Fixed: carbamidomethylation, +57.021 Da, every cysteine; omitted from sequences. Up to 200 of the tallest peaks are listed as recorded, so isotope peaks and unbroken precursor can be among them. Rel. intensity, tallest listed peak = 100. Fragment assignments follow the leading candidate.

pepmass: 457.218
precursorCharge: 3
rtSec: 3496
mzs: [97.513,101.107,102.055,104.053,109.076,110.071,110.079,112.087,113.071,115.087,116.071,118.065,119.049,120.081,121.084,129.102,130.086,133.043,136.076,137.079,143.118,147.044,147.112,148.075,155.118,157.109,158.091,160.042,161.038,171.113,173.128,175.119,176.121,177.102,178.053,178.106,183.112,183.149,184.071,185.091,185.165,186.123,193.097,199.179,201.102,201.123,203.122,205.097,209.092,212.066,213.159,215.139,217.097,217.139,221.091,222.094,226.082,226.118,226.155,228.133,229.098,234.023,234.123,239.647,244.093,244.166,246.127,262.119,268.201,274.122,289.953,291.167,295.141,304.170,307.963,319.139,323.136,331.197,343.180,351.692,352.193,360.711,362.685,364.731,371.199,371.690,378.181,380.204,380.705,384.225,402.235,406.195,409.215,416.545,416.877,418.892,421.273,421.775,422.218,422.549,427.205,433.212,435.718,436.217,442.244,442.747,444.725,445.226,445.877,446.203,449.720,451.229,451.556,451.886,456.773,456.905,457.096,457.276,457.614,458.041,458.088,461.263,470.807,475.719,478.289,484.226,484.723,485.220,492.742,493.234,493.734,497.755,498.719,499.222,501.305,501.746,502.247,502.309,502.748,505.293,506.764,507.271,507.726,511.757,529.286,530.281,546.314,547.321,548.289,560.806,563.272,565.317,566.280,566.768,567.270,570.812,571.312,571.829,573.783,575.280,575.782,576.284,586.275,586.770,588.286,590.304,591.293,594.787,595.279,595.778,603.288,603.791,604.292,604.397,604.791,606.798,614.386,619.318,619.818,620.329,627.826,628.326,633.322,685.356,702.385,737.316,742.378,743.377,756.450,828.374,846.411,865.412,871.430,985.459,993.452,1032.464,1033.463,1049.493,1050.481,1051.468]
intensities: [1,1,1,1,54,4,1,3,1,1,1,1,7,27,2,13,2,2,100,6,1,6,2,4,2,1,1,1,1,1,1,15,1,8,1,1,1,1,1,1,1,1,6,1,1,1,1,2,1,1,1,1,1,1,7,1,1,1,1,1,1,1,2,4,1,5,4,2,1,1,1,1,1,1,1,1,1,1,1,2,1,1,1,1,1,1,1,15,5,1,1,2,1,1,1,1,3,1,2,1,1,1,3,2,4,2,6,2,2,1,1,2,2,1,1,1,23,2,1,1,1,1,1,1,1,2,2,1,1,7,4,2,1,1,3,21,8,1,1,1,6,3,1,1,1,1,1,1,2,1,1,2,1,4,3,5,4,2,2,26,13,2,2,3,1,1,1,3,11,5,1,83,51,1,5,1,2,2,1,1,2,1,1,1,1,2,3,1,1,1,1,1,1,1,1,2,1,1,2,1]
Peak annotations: 175.119 y1+, 478.289 y3+, 239.647 y3++, 565.317 y4+, 702.385 y5+, 351.692 y5++, 380.204 y6++, 444.725 y7++, 501.746 y8++, 575.280 y9++, 603.791 y10++, 221.091 b2+, 157.109 y1-H2O+, 158.091 y1-NH3+, 461.263 y3-NH3+, 548.289 y4-NH3+, 685.356 y5-NH3+, 343.180 y5-NH3++, 742.378 y6-NH3+, 371.199 y6-H2O++, 371.690 y6-NH3++, 435.718 y7-H2O++, 985.459 y8-NH3+, 492.742 y8-H2O++, 493.234 y8-NH3++, 566.280 y9-H2O++, 566.768 y9-NH3++, 594.787 y10-H2O++, 595.279 y10-NH3++, 193.097 a2+, 177.102 int. GF-CO, 205.097 int. GF, 226.082 int. NE-H2O, 234.123 int. FN-CO, 244.093 int. NE, 262.119 int. FN, 319.139 int. GFN, 102.055 imm E, 110.071 imm H, 112.087 imm R-NH3, 120.081 imm F, 136.076 imm Y, 121.084 imm F M+1, 137.079 imm Y M+1, 176.121 y1+ M+1, 178.106 int. GF-CO M+1, 222.094 b2+ M+1, 352.193 y5++ M+1, 380.705 y6++ M+1, 436.217 y7-H2O++ M+1, 445.226 y7++ M+1, 493.734 y8-NH3++ M+1, 502.247 y8++ M+1, 502.748 y8++ M+2, 567.270 y9-NH3++ M+1, 575.782 y9++ M+1, 576.284 y9++ M+2, 595.778 y10-NH3++ M+1, 604.292 y10++ M+1, 604.791 y10++ M+2, 743.377 y6-NH3+ M+1
Best match: YGFNEGHSFRR
Certainty: confident, 99%
Modified residues: none
Share of listed intensity explained: 63%
Bond coverage: 9 of 10
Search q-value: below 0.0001
Protein's organism: Homo sapiens
Neutral mass: 1368.632 Da

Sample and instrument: The study covers Homo sapiens and Mus musculus. enzyme=trypsin. Recorded on Q Exactive.